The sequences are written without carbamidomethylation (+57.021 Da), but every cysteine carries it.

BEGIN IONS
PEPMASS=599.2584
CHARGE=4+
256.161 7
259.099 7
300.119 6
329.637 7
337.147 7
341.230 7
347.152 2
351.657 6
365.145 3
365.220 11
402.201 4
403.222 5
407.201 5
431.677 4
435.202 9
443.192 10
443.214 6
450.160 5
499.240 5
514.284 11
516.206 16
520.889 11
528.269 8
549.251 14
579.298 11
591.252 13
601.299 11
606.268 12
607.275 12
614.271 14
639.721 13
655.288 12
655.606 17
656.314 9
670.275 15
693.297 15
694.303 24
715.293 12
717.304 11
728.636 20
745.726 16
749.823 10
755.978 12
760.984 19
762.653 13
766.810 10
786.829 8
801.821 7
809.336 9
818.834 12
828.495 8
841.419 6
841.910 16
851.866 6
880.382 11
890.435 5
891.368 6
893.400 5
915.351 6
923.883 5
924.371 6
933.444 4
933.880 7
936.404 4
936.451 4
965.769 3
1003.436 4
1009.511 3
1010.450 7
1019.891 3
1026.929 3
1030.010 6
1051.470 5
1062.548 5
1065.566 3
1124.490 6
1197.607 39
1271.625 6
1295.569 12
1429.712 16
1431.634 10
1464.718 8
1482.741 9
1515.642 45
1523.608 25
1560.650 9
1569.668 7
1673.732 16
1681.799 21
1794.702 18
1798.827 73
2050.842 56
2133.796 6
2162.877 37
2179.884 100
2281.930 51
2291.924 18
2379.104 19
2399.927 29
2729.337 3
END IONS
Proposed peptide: no peptide assigned

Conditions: The origin of the sample is Homo sapiens. The sample: strain: Caco-2; material: cells. Proteins were subjected to digestion with trypsin. The instrument was Q Exactive. Fragment peaks have been charge-reduced to 1+ wherever their charge could be determined.